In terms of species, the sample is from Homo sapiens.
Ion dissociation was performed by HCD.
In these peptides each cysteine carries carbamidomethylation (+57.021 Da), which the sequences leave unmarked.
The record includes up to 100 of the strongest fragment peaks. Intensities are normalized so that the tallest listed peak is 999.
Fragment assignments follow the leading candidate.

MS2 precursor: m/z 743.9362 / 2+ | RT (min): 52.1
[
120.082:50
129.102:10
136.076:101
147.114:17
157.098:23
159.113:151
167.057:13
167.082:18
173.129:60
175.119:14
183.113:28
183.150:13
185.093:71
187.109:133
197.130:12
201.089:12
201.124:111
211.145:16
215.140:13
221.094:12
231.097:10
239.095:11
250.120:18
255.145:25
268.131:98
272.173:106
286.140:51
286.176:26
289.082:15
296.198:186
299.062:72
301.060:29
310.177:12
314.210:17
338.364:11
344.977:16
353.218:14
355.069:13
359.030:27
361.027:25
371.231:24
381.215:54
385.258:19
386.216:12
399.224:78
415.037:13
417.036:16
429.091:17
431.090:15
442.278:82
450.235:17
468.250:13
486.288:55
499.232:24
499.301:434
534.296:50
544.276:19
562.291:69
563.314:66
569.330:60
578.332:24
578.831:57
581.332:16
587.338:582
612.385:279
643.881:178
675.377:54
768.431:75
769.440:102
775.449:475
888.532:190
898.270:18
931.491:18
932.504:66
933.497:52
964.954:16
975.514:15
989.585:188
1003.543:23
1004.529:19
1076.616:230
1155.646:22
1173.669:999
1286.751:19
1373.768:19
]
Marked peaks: 175.119 (y(1)+ +R), 272.173 (y(2)+ +P), 385.258 (y(3)+ +L), 442.278 (y(4)+ +G), 499.301 (y(5)+ +G), 612.385 (y(6)+ +L), 775.449 (y(7)+ +Y), 888.532 (y(8)+ +L), 989.585 (y(9)+ +T), 1076.616 (y(10)+ +S), 1173.669 (y(11)+ +P), 587.338 (y(11)++), 1286.751 (y(12)+ +L), 643.881 (y(12)++), 201.124 (b(2)+ +LS), 314.210 (b(3)+ +L), 255.145 (y(2)-NH3+), 486.288 (y(9)-H2O++), 1155.646 (y(11)-H2O+), 578.332 (y(11)-H2O++), 183.113 (b(2)-H2O+), 296.198 (b(3)-H2O+), 581.332 (b(6)-H2O+), 173.129 (a(2)+), 157.098 (internal-PS-CO), 167.082 (internal-PS-H2O), 183.150 (internal-LP-CO), 185.093 (internal-PS), 197.130 (internal-TL-H2O), 211.145 (internal-LP), 215.140 (internal-TL), 268.131 (internal-PST-H2O), 286.140 (internal-PST), 399.224 (internal-LPST), 562.291 (internal-PSTLY), 675.377 (internal-PSTLYL), 136.076 (Imm-Y)
Putative peptide: LSLPSTLYLGGLPR, 99%
Modified residues: none
Chemical formula: C69H115N17O19
Monoisotopic mass: 1485.8555 Da
Precursor mass error: +1.6 ppm
Precursor neutral mass: 1485.858 Da
Order taken from the database: L1-S2